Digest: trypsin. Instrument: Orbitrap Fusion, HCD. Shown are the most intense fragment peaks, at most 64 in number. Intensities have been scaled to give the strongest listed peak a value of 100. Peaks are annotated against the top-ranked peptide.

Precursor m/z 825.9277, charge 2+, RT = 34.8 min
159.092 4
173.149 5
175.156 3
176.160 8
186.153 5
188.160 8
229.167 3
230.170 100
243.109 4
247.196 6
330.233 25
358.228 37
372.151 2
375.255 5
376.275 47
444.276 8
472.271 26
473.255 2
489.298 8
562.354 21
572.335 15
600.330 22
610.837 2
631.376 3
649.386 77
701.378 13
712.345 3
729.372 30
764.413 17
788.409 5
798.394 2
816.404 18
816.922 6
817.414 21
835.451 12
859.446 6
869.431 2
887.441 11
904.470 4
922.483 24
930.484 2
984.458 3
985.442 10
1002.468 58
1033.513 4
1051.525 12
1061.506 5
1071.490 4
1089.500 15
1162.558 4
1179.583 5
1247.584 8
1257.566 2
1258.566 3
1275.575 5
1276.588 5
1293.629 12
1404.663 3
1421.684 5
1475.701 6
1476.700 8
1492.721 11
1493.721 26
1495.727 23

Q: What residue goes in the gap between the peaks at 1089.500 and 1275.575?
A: Here the gap is 186.075, a match for tryptophan (W) with its residue mass of 186.079.

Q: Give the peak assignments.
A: imm(W) 159.092 | whole tag 230.170 | internal-NQ 243.109 | a1 330.233 | b1 358.228 | internal-NQE 372.151 | y1 376.275 | a2 444.276 | b2 472.271 | y2 562.354 | a3 572.335 | b3 600.330 | y3-H2O 631.376 | y3 649.386 | a4 701.378 | b4-NH3 712.345 | b4 729.372 | y4 764.413 | a5 788.409 | b5-H2O 798.394 | b5 816.404 | parent-H2O²⁺ 816.922 | parent-NH3²⁺ 817.414 | y5 835.451 | a6 859.446 | b6-H2O 869.431 | b6 887.441 | y6-H2O 904.470 | y6 922.483 | b7-H2O 984.458 | b7-NH3 985.442 | b7 1002.468 | y7-H2O 1033.513 | y7 1051.525 | a8 1061.506 | b8-H2O 1071.490 | b8 1089.500 | y8-NH3 1162.558 | y8 1179.583 | a9 1247.584 | b9-H2O 1257.566 | b9-H2O isotope 1258.566 | b9 1275.575 | b9 isotope 1276.588 | y9 1293.629

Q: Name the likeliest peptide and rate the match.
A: [+229.1629]-QNQESADSWK[+229.1629] (secure)